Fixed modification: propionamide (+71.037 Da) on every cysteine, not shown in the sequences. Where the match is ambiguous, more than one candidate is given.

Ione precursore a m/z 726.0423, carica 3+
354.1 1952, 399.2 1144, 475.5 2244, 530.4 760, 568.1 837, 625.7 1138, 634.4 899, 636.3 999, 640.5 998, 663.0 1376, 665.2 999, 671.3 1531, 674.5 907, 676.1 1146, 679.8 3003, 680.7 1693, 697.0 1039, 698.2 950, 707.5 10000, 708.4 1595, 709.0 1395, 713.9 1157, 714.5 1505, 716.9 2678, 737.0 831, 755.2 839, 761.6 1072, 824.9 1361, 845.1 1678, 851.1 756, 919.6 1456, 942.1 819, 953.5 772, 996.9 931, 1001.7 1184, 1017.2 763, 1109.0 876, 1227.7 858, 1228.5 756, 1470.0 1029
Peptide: SPLTEGIKESNAGGQPGGHLAR
P(correct): 90%
Calculated monoisotopic mass: 2175.1032 Da
Protein: Aldehyde ferredoxin oxidoreductase C-terminal domain-containing protein (Defa_04250, A0ABQ0E5E6)
Taxon: Desulfovibrio falkowii
Measured neutral mass: 2175.105 Da
Residues the ladder does not order: S1-P2, L3-T4, G6-K8, E9-S10, N11-A12, P16-A21
Fragment ions: 399.2 -> b4 | 475.5 -> y10^2 | 568.1 -> y12^2 | 671.3 -> b14^2 | 676.1 -> y14^2 | 707.5 -> y7 | 708.4 -> y7 13C | 824.9 -> y17^2 | 996.9 -> y20^2 | 1001.7 -> b21^2 | 1227.7 -> b12

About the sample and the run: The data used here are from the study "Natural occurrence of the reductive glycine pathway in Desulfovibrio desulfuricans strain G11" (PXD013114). organism=Desulfovibrio falkowii. Recorded for this sample: strain: G11 (DSM 7057); material: cells; medium: heterotrophic (acetate/H2/CO2/sulphate); time: late exponential phase. Enzyme used for proteolysis: trypsin. The fragmentation method was CID, and the measurements were made on LTQ Orbitrap. Fragment masses are of low resolution, good to about 0.5 m/z.